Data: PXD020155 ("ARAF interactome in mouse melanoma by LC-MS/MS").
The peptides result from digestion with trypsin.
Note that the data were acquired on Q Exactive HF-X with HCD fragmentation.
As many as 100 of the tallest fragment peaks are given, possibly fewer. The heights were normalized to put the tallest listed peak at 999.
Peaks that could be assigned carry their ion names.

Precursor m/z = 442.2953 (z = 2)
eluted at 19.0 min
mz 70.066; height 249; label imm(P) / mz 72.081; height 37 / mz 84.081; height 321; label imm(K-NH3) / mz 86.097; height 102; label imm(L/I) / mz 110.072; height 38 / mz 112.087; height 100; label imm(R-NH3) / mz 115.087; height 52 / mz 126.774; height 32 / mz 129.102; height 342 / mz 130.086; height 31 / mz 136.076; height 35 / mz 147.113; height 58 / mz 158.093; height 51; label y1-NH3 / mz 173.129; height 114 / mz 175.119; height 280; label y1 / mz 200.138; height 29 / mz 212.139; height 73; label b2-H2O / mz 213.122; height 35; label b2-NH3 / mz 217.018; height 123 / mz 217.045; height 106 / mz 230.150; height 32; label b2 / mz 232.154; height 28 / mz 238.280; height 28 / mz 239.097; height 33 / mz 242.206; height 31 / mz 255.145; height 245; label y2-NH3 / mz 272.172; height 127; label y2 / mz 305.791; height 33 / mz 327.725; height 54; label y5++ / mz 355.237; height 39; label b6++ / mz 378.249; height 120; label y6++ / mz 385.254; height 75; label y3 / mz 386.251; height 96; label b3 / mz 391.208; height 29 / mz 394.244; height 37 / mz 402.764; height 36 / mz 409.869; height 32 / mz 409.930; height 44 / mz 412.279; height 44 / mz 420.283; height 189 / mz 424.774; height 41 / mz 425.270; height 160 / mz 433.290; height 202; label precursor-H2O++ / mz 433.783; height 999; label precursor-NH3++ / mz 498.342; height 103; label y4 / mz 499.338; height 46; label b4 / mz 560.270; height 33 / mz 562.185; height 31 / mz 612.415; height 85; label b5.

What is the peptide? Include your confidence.
KTRIIPR
Match confidence: confident, 99%

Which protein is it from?
Histone H2A type 1-B (H2ac4, C0HKE1), residues 76 to 82 (shared; other genes: 9).

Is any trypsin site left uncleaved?
2; cleavage was missed after K1 and R3.

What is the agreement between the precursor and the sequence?
The deviation from the calculated m/z of 442.2954 is -0.3 ppm.